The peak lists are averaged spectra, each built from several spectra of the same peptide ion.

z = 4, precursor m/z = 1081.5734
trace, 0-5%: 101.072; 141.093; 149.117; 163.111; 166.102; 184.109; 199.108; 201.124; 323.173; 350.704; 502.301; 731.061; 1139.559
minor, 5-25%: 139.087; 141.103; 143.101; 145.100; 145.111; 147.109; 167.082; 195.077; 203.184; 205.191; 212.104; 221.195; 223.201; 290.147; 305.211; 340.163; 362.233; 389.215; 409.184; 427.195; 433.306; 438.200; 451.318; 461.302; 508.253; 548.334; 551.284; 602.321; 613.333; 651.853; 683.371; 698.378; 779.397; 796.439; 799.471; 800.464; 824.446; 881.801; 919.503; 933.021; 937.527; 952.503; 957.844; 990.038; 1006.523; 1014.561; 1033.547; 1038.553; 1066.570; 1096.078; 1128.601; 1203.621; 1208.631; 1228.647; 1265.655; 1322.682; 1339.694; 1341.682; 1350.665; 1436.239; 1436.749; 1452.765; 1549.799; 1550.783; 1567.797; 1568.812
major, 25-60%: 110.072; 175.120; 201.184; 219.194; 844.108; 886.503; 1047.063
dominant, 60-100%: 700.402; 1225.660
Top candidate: [iTRAQ8plex]-GVSFEIEHVEK[iTRAQ8plex]DNPPQDLIDLNPNQSVPTLVDR
Match confidence: firm
Formula: C176[13C]14H304N50[15N]2O62
Share of listed intensity explained: 76%
Bonds covered: 25 of 32
Protein: Stringent starvation protein A (sspA, P0ACA3)
Residues: 33-65
Protein's organism: Escherichia coli
Order not fixed by the main ion series: F4-E5, E10-D12, P14-D17, P28-T29
Fragment annotation:
700.402: y6
1225.660: y11
1047.063: b13(2+)
175.120: y1
844.108: b17(3+)
886.503: y8
110.072: imm H
212.104: NP internal
957.844: b20(3+)
1066.570: b7
1014.561: y9
1339.694: y12
438.200: PPQD internal
990.038: b12(2+)
340.163: PNQ internal
602.321: b8(2+)
799.471: y7
613.333: y11(2+)
1436.749: b20(2+) isotope
824.446: b5
1128.601: y10
881.801: b18(3+)
461.302: b2
1550.783: y14-NH3
1322.682: y12-NH3
362.233: b1
1265.655: b17(2+)
1568.812: y14 isotope
937.527: b6
1208.631: b27(3+)
290.147: y2
551.284: PPQDL internal
1567.797: y14
305.211: intact tag
389.215: y3
1436.239: b20(2+)
1033.547: b22(3+)
1549.799: b22(2+)
698.378: b13(3+)
683.371: y6-NH3
919.503: b19(3+)
1203.621: b8
1452.765: y13
1038.553: b13-NH3(2+)
427.195: PNQS internal
651.853: b9(2+)
548.334: b3
800.464: y7 isotope
433.306: a2
184.109: NP-CO internal
323.173: PPQ internal
502.301: y4
101.072: imm Q
350.704: y6(2+)
199.108: PT internal

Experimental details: The analysed material came from Escherichia coli. The fragments were produced by HCD.